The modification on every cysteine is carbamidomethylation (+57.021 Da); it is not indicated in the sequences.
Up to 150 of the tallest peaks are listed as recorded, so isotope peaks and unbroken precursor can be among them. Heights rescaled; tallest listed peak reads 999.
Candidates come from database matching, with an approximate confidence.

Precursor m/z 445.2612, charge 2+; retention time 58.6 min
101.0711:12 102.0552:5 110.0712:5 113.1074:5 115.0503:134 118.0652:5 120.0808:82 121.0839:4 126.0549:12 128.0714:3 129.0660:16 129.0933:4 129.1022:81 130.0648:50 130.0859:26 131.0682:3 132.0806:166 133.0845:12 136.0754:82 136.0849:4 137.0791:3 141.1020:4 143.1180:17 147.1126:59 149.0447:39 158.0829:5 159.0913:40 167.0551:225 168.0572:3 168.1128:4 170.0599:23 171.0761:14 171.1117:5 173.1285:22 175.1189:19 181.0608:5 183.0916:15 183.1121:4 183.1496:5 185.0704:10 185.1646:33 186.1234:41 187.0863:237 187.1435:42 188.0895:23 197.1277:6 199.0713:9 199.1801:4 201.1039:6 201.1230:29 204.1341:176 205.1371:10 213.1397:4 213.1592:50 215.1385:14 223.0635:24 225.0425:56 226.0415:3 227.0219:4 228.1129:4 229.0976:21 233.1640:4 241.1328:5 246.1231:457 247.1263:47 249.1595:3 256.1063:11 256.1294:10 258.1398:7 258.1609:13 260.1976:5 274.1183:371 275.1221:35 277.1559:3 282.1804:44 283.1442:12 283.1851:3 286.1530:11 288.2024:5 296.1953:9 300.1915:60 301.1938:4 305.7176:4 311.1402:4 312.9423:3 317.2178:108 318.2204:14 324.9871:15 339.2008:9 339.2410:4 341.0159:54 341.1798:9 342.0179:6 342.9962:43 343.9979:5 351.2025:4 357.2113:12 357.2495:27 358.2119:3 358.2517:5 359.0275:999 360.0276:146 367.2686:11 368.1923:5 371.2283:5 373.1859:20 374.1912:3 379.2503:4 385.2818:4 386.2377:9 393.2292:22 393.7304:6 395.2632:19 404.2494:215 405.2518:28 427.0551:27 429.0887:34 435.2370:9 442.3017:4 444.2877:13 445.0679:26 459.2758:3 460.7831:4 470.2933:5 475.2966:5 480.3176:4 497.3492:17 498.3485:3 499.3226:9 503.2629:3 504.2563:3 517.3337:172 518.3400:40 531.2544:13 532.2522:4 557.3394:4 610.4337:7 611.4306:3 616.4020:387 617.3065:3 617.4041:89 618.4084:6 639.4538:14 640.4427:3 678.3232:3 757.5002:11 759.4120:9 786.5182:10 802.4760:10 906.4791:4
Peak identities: y1 (147.1126), y2 (204.1341), y3 (317.2178), y4 (404.2494), y5 (517.3337), y6 (616.4020), y7 (802.4760), b2 (274.1183), b3 (373.1859), y1-H2O (129.1022), y1-NH3 (130.0859), y2-H2O (186.1234), y3-NH3 (300.1915), y4-H2O (386.2377), y5-H2O (499.3226), y7-NH3(2+) (393.2292), b2-H2O (256.1063), a2 (246.1231), LG-CO internal (143.1180), LG internal (171.1117), IS-CO internal (173.1285), IS-H2O internal (183.1121), VI-CO internal (185.1646), IS internal (201.1230), VI internal (213.1592), WV-CO internal (258.1609), WV internal (286.1530), ISLG internal (371.2283), immonium W (159.0913), y2+i (205.1371), a2+i (247.1263), b2+i (275.1221), y3-NH3+i (301.1938), y3+i (318.2204), b3+i (374.1912), y7-NH3(2+)+i (393.7304), y4+i (405.2518), y5+i (518.3400), y6+i (617.4041), y6+2i (618.4084)
Proposed peptide: SWVISLGK
Estimated probability: 99%
Could also be: none
PTMs: none
Source protein: Dynein axonemal heavy chain 10 (DNAH10, Q8IVF4)
Protein's organism: Homo sapiens

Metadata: The material is from Homo sapiens. The sample: material: ejaculated spermatozoa. Peptides were produced with trypsin as the protease. The technique used to fragment the peptides was HCD.